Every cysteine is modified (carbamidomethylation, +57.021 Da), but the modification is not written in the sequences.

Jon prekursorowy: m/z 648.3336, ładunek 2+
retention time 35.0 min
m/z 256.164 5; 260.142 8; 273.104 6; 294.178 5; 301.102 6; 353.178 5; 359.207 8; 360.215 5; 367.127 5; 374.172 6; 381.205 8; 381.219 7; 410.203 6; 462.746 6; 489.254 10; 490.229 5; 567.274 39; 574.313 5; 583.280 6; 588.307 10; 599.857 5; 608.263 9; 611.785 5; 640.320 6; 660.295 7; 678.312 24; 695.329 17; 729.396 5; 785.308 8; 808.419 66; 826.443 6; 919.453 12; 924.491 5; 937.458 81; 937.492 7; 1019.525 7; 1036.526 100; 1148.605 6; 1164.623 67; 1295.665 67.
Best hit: MKVELQGESFK [99%]
Precursor mass error: -5.0 ppm | Intensity explained: 76% | Precursor neutral mass: 1294.653 Da
Fragment matches:
m/z 256.164 5 = none; 260.142 8 = b2; 273.104 6 = none; 294.178 5 = y2; 301.102 6 = none; 353.178 5 = none; 359.207 8 = b3; 360.215 5 = none; 367.127 5 = none; 374.172 6 = none; 381.205 8 = none; 381.219 7 = y3; 410.203 6 = none; 462.746 6 = none; 489.254 10 = none; 490.229 5 = none; 567.274 39 = y5; 574.313 5 = y10-NH3 2+; 583.280 6 = none; 588.307 10 = none; 599.857 5 = none; 608.263 9 = none; 611.785 5 = none; 640.320 6 = none; 660.295 7 = none; 678.312 24 = y6-NH3; 695.329 17 = y6; 729.396 5 = b6; 785.308 8 = none; 808.419 66 = y7; 826.443 6 = none; 919.453 12 = y8-H2O; 924.491 5 = none; 937.458 81 = y8; 937.492 7 = none; 1019.525 7 = none; 1036.526 100 = y9; 1148.605 6 = none; 1164.623 67 = y10; 1295.665 67 = precursor.

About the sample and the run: The proteins underwent trypsin digestion. The data come from timsTOF Pro.